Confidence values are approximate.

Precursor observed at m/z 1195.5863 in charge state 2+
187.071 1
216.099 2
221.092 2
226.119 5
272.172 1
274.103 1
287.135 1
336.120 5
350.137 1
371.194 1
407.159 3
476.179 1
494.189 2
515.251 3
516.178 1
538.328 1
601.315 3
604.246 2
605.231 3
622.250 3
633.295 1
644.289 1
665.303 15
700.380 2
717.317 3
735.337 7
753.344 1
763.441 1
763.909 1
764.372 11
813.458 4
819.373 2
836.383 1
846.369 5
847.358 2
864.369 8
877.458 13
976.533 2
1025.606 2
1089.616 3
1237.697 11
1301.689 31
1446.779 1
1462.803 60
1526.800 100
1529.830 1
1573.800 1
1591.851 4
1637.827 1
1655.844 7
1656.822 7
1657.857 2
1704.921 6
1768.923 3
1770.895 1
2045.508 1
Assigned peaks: internal-DA 187.071, internal-SQ 216.099, b2 221.092, internal-PQ 226.119, internal-DAS 274.103, internal-ASQ 287.135, b3 336.120, internal-YDA 350.137, internal-QLE 371.194, b4 407.159, b5-H2O 476.179, b5 494.189, internal-PDLVI 538.328, b6-H2O 604.246, b6-NH3 605.231, b6 622.250, y6 665.303, b7-H2O 717.317, b7 735.337, y14++ 763.909, y7 764.372, y8-CH4SO 813.458, a8 836.383, b8-H2O 846.369, b8-NH3 847.358, b8 864.369, y8 877.458, y9 976.533, y10-CH4SO 1025.606, y10 1089.616, y12-CH4SO 1237.697, y12 1301.689, y14-CH4SO 1462.803, y14 1526.800, y15-CH4SO 1591.851, y15-H2O 1637.827, y15 1655.844, y16-CH4SO 1704.921, y16 1768.923
Top hit: GYDASQLEPQPDLVIVGNAM[Oxidation]TR
Estimated probability: 99%
Elemental formula: C102H164N28O36S | Calculated mass: 2389.1584 Da | Error: -0.1 ppm | Bonds covered: 13 of 21 | Protein's organism: Enterobacter cloacae | Precursor neutral mass: 2389.158 Da

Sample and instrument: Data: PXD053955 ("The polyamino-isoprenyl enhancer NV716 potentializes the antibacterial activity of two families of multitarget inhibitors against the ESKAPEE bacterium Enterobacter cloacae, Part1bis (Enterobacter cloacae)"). Sample source (organism): Enterobacter cloacae. Cells treated overnight with probe plus NV716 were bead-lysed, clicked to desthiobiotin-PEG3-azide and enriched on streptavidin. Proteins ran briefly into a NuPAGE gel and were trypsin digested. LC-MS/MS ran on a Q Exactive Plus with HCD, label-free quantification. The sample: strain: ATCC 23355; material: cell lysate; extract: streptavidin enrichment of click-labelled proteins. The peptides come from proteins digested with trypsin. Acquisition was done on Q Exactive Plus. Where isotope peaks gave a fragment's charge, it was converted to its singly charged m/z.